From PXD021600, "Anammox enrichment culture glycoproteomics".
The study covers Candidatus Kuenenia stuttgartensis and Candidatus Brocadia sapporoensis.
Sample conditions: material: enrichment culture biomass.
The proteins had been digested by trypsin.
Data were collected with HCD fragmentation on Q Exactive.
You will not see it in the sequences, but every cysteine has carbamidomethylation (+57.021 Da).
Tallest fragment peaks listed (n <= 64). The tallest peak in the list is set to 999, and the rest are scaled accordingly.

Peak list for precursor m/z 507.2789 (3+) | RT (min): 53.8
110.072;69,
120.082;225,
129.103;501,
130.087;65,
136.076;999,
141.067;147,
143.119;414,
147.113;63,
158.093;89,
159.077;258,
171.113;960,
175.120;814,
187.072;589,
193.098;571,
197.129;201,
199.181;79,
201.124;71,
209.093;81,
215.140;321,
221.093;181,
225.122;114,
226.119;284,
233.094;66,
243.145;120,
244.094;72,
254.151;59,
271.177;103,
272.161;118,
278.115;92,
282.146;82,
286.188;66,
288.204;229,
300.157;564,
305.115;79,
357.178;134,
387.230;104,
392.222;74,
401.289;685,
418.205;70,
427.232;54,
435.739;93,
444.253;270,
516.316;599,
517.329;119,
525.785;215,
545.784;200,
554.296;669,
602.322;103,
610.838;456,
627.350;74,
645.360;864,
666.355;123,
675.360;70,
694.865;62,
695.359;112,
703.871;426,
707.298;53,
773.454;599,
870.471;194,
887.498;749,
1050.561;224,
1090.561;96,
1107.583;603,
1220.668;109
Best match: LGELGYNKEDIIR - very high
Modifications: none
Chemical formula: C67H110N18O22
Calculated mass: 1518.8042 Da
Precursor error: +7.0 ppm
Matched intensity: 83%
Backbone bonds with an ion: 12 of 12
Measured neutral mass: 1518.815 Da
Fragment matches:
110.072;69 unknown,
120.082;225 unknown,
129.103;501 unknown,
130.087;65 unknown,
136.076;999 imm Y,
141.067;147 unknown,
143.119;414 a2,
147.113;63 unknown,
158.093;89 y1-NH3,
159.077;258 int(GE-CO),
171.113;960 b2,
175.120;814 y1,
187.072;589 int(GE),
193.098;571 int(GY-CO),
197.129;201 unknown,
199.181;79 unknown,
201.124;71 unknown,
209.093;81 unknown,
215.140;321 unknown,
221.093;181 int(GY),
225.122;114 unknown,
226.119;284 unknown,
233.094;66 unknown,
243.145;120 int(NK),
244.094;72 unknown,
254.151;59 unknown,
271.177;103 y2-NH3,
272.161;118 a3,
278.115;92 int(YN),
282.146;82 b3-H2O,
286.188;66 unknown,
288.204;229 y2,
300.157;564 b3,
305.115;79 unknown,
357.178;134 int(GELG),
387.230;104 y6++,
392.222;74 unknown,
401.289;685 y3,
418.205;70 unknown,
427.232;54 unknown,
435.739;93 y7-NH3++,
444.253;270 y7++,
516.316;599 y4,
517.329;119 unknown,
525.785;215 y8++,
545.784;200 y9-NH3++,
554.296;669 y9++,
602.322;103 y10-NH3++,
610.838;456 y10++,
627.350;74 y5-H2O,
645.360;864 y5,
666.355;123 y11-H2O++,
675.360;70 y11++,
694.865;62 y12-H2O++,
695.359;112 y12-NH3++,
703.871;426 y12++,
707.298;53 unknown,
773.454;599 y6,
870.471;194 y7-NH3,
887.498;749 y7,
1050.561;224 y8,
1090.561;96 y9-NH3,
1107.583;603 y9,
1220.668;109 y10